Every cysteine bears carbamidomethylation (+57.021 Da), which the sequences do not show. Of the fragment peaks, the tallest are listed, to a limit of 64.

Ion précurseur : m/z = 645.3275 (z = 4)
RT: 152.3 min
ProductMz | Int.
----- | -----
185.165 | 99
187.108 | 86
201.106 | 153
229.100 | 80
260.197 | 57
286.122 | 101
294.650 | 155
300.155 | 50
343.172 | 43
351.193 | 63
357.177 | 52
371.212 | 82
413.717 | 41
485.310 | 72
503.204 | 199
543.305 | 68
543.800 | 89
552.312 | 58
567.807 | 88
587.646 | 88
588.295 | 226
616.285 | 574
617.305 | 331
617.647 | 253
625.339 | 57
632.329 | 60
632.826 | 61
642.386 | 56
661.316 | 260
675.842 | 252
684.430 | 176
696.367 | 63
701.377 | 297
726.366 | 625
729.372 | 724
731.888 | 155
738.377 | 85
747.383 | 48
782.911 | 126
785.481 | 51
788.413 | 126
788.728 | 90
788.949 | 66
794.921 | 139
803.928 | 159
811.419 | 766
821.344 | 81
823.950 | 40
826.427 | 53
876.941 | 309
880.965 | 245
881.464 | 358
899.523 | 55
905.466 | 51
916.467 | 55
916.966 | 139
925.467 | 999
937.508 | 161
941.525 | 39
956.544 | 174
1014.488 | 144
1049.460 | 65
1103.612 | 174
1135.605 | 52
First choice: ARDCLIPMGITSENVAERFGVSR (near certain)
Modifications: only the fixed ones | Calculated monoisotopic mass: 2577.2792 Da | Share of listed intensity explained: 57% | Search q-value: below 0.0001 | Protein's organism: Mus musculus | Measured neutral mass: 2577.281 Da | Residues the ladder does not order: A1-D3, N14-R23
Identified fragments: 925.467 (y17++) | 811.419 (y15++) | 729.372 (b6+) | 726.366 (y13++) | 616.285 (b5+) | 876.941 (y16++) | 701.377 (a6+) | 675.842 (y12++) | 588.295 (a5+) | 503.204 (b4+) | 201.106 (internal PM-CO) | 1014.488 (b9+) | 782.911 (y14++) | 286.122 (internal PMG) | 567.807 (y10++) | 187.108 (internal VS) | 229.100 (internal PM) | 632.826 (y11++ 13C) | 632.329 (y11++) | 916.467 (y17-H2O++) | 826.427 (b7+) | 300.155 (internal VAE) | 343.172 (b3+) | 413.717 (b7++)

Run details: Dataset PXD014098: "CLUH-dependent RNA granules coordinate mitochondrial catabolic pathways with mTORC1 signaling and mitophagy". The sample under study is from Mus musculus. Recorded for this sample: material: primary hepatocytes; genotype: liver-specific Cluh knockout. Proteins were proteolysed with trypsin. Data were collected with HCD fragmentation on Q Exactive.